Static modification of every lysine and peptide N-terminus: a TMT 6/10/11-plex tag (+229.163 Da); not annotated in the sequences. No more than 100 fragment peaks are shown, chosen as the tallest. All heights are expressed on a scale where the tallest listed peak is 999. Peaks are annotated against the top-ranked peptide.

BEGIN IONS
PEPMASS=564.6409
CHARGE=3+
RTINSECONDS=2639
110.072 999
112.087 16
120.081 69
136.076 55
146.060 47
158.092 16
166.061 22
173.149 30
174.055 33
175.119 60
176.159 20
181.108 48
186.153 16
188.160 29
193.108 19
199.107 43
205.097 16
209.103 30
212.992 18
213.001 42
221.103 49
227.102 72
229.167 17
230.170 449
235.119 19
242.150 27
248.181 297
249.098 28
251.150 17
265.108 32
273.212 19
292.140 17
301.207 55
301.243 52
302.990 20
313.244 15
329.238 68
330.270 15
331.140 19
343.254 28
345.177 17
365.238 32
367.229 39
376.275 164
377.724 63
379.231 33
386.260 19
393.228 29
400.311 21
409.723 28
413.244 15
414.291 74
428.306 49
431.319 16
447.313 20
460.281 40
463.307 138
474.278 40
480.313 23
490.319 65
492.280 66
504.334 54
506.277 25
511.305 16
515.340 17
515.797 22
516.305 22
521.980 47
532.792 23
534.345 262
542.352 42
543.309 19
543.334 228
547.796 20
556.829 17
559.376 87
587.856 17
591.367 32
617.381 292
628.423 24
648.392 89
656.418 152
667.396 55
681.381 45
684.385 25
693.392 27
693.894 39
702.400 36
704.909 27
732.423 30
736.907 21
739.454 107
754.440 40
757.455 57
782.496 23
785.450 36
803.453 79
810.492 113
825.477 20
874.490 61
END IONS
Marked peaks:
y1 376.275
y2 463.307
y3 534.345
y4 681.381
y5(2+) 409.723
b1 329.238
b2 428.306
b3 543.334
b4 656.418
b5 803.453
b6 874.490
b7(2+) 506.277
y4-64 617.381
y5-64 754.440
y5-64(2+) 377.724
y6-64 825.477
b5-64 739.454
b6-64 810.492
a1 301.243
a2 400.311
a3 515.340
a4 628.423
prec-64(3+) 543.309
immonium H 110.072
whole tag 230.170
Possible identities:
- VVDLM[Oxidation]AHM[Oxidation]ASK: 0.99
Mods: oxidation on M5 and oxidation on M8
Chemical formula: C67[13C]8H128N16[15N]2O21S2
Theoretical neutral mass: 1690.9152 Da
Intensity explained: 56%
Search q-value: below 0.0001
Precursor neutral mass: 1690.901 Da

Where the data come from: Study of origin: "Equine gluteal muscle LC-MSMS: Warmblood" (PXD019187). The sample was taken from Equus caballus. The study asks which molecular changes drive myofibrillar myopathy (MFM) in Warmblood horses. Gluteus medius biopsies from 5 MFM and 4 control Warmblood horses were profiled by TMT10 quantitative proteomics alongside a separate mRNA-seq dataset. Protease for the digest: trypsin. Acquisition instrument: Q Exactive HF.